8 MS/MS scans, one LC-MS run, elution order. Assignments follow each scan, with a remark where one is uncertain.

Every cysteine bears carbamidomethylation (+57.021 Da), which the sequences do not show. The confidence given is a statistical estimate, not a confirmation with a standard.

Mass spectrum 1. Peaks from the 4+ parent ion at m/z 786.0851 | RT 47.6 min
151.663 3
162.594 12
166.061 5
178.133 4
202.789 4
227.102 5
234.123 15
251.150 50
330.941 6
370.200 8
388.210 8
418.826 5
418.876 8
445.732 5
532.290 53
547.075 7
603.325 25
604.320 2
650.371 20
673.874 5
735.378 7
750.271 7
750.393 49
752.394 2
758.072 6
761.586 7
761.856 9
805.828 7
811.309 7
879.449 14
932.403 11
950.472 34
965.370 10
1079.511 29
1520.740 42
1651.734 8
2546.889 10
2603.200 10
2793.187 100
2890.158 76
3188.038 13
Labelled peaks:
| m/z | ion |
|---|---|
| 227.10 | PE internal |
| 251.15 | b2 |
| 370.20 | b3-H2O |
| 388.21 | b3 |
| 532.29 | y4 |
| 603.33 | y5 |
| 750.39 | y6 |
| 761.59 | precursor-H3PO4++++ |
| 805.83 | b14-H3PO4++ |
| 811.31 | b13++ |
| 879.45 | y7 |
| 950.47 | y8 |
| 1079.51 | y9 |
| 1520.74 | y13 |
| 2793.19 | y24-H3PO4 |
Rank 1: LHHYDERS(+79.97)DGESDSPEKEAEFAPYPR
Reliability: 0.35
Next best: LHHYDERSDGES(+79.97)DSPEKEAEFAPYPR (confidence 0.30); LHHYDERSDGESDS(+79.97)PEKEAEFAPYPR (confidence 0.20)

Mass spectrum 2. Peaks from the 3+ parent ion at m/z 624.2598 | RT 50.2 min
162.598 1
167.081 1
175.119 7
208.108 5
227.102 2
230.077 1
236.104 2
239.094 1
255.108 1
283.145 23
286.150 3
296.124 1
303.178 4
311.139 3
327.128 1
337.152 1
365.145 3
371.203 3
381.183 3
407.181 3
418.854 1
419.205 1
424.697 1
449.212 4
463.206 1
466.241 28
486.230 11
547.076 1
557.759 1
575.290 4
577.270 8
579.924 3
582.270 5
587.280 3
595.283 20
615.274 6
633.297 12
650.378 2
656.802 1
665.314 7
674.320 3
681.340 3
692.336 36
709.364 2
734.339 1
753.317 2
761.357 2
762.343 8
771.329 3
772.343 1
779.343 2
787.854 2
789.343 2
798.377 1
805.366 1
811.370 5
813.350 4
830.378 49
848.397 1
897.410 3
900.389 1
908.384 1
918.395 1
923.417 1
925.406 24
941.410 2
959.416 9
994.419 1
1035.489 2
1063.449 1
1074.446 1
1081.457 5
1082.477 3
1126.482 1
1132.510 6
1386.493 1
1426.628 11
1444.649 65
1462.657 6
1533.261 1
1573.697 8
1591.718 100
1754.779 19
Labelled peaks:
| m/z | ion |
|---|---|
| 175.12 | y1 |
| 283.15 | a2 |
| 286.15 | y2-NH3 |
| 303.18 | y2 |
| 311.14 | b2 |
| 371.20 | DRV internal |
| 381.18 | y6-H3PO4++ |
| 419.21 | FDR internal |
| 424.70 | y7-H3PO4++ |
| 449.21 | y3-NH3 |
| 463.21 | b7++ |
| 466.24 | y3 |
| 486.23 | DRVD internal |
| 577.27 | y4-H2O |
| 582.27 | b4 |
| 595.28 | y4 |
| 674.32 | y5-H2O |
| 681.34 | b5 |
| 692.34 | y5 |
| 761.36 | y6-H3PO4 |
| 779.34 | b6-NH3 |
| 805.37 | y13-H3PO4++ |
| 848.40 | y7-H3PO4 |
| 897.41 | a7 |
| 908.38 | b7-NH3 |
| 925.41 | b7 |
| 994.42 | b8-H2O |
| 1081.46 | b9-H3PO4 |
| 1462.66 | y12-H3PO4 |
Rank 1: YFDRVDESS(+79.97)PEYQR
Reliability: 0.90
Next best: YFDRVDES(+79.97)SPEYQR (confidence 0.05)

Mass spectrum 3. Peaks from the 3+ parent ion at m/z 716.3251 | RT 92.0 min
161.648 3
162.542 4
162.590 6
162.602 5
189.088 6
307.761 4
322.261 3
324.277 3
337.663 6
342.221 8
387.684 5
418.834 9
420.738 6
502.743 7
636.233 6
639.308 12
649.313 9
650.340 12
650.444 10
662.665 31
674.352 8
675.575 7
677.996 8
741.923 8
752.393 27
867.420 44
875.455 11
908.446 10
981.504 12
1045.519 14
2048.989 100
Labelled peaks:
| m/z | ion |
|---|---|
| 502.74 | y8++ |
| 639.31 | y5 |
| 649.31 | b11-H3PO4++ |
| 752.39 | y6 |
| 867.42 | y7 |
| 1045.52 | b9-H3PO4 |
Rank 1: VAM(+15.99)YREPS(+79.97)LHDLTEFSR
Reliability: 0.90
Next best: none found

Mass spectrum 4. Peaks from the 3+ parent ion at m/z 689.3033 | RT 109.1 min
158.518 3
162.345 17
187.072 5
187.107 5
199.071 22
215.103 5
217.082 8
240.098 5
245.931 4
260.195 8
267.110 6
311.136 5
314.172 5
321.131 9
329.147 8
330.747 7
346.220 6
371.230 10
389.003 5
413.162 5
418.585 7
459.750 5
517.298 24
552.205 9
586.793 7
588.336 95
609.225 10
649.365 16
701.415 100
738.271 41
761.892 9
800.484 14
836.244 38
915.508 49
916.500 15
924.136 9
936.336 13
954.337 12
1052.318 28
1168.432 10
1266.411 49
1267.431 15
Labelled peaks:
| m/z | ion |
|---|---|
| 187.07 | GE internal |
| 187.11 | VD-CO internal |
| 199.07 | ES-H2O internal |
| 215.10 | VD internal |
| 217.08 | ES internal |
| 260.20 | y2 |
| 267.11 | b2 |
| 311.14 | AEQ-H2O internal |
| 314.17 | VDV internal |
| 329.15 | AEQ internal |
| 371.23 | y3-NH3 |
| 517.30 | y4 |
| 552.21 | b5-H3PO4 |
| 588.34 | y5 |
| 609.23 | b6-H3PO4 |
| 701.42 | y6 |
| 738.27 | b7-H3PO4 |
| 800.48 | y7 |
| 836.24 | b7 |
| 915.51 | y8 |
| 954.34 | b9-H3PO4 |
| 1052.32 | b9 |
| 1168.43 | b11-H3PO4 |
| 1266.41 | b11 |
Rank 1: HEDS(+79.97)TGESEVDVIAEQLK
Reliability: 0.70
Next best: HEDST(+79.97)GESEVDVIAEQLK (confidence 0.30)

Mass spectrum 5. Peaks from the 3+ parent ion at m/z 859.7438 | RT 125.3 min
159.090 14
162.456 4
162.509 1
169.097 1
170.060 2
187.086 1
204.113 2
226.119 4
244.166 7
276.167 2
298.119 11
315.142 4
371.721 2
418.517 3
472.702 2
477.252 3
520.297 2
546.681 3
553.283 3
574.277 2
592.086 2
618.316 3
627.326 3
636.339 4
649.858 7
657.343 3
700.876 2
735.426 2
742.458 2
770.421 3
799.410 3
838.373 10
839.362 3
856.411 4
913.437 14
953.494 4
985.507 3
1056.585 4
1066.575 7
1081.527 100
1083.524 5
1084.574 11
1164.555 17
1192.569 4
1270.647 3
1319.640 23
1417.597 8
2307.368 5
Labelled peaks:
| m/z | ion |
|---|---|
| 159.09 | Imm-W |
| 169.10 | PA internal |
| 226.12 | QP internal |
| 244.17 | y2 |
| 574.28 | y5 |
| 657.34 | b6-H3PO4 |
| 770.42 | b7-H3PO4 |
| 799.41 | y7 |
| 856.41 | y8 |
| 913.44 | y9 |
| 953.49 | b18-H3PO4++ |
| 1081.53 | y11 |
| 1084.57 | b10-H3PO4 |
| 1164.56 | b10-H2O |
| 1192.57 | y12-NH3 |
| 1270.65 | b11-H3PO4 |
Rank 1: RFGNLS(+79.97)INSIWQPAGGPQNSEPK
Reliability: 0.70
Next best: RFGNLSINS(+79.97)IWQPAGGPQNSEPK (confidence 0.20)

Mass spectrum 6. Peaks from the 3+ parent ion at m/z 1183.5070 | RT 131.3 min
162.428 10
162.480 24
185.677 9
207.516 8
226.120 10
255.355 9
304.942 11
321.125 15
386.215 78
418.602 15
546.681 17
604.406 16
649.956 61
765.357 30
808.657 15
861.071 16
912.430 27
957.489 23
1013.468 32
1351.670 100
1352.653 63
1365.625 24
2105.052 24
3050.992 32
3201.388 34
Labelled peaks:
| m/z | ion |
|---|---|
| 226.12 | PQ internal |
| 386.22 | y3 |
| 765.36 | y6 |
| 912.43 | y7 |
| 957.49 | b9 |
| 1013.47 | y8 |
| 1351.67 | y11 |
Rank 1: THVGSTFLNPDGDSGTEADS(+79.97)EPQLTFYTDPNR
Reliability: 0.25
Next best: THVGSTFLNPDGDS(+79.97)GTEADSEPQLTFYTDPNR (confidence 0.20); THVGSTFLNPDGDSGT(+79.97)EADSEPQLTFYTDPNR (confidence 0.10)

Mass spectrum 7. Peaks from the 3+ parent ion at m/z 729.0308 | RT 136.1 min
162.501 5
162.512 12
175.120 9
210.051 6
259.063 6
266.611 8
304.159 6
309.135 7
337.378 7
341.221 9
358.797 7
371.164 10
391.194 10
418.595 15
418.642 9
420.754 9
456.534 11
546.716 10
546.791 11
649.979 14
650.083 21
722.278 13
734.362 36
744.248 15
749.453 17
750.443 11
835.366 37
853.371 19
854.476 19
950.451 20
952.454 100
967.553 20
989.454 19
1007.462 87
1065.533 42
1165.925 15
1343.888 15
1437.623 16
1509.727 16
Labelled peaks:
| m/z | ion |
|---|---|
| 175.12 | y1 |
| 304.16 | y2 |
| 391.19 | y3 |
| 722.28 | b6-H2O |
| 734.36 | y6 |
| 835.37 | b7-H2O |
| 853.37 | b7 |
| 854.48 | b8-H3PO4 |
| 950.45 | y8 |
| 952.45 | b8 |
| 967.55 | b9-H3PO4 |
| 989.45 | y9-H2O |
| 1007.46 | y9 |
| 1065.53 | b9 |
Rank 1: RSS(+79.97)LESLVLIGSEETLSER
Reliability: 0.45
Next best: RS(+79.97)SLESLVLIGSEETLSER (confidence 0.45); RSSLES(+79.97)LVLIGSEETLSER (confidence 0.10)

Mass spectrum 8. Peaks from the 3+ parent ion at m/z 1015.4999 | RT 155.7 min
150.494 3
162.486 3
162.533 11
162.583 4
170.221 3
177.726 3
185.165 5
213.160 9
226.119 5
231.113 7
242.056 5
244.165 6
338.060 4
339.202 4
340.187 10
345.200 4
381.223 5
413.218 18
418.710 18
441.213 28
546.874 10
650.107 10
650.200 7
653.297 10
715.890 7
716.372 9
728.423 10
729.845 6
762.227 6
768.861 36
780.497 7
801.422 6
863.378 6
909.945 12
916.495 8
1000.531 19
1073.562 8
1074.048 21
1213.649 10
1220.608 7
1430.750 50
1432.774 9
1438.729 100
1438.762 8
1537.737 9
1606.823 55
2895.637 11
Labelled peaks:
| m/z | ion |
|---|---|
| 244.17 | y2 |
| 381.22 | y3 |
| 715.89 | y13++ |
| 728.42 | y6 |
| 801.42 | b7-H3PO4 |
| 1000.53 | y9 |
| 1073.56 | y19++ |
| 1220.61 | y11 |
| 1430.75 | y13 |
Rank 1: QFSIET(+79.97)LPELFTQPLGYGQSPHLHPK
Reliability: 0.50
Next best: QFS(+79.97)IETLPELFTQPLGYGQSPHLHPK (confidence 0.40)

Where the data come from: Sampled organism(s): Carassius carassius. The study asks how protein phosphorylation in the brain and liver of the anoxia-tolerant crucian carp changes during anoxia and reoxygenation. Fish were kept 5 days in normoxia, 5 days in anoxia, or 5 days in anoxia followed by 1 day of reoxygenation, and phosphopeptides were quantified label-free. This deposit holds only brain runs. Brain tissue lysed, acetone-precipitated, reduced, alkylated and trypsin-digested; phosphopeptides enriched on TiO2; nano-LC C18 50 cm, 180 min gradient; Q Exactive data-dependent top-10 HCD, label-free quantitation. Recorded for this sample: material: brain; extract: phosphopeptides (TiO2 enrichment). Protein cleavage by trypsin. The instrument was Q Exactive.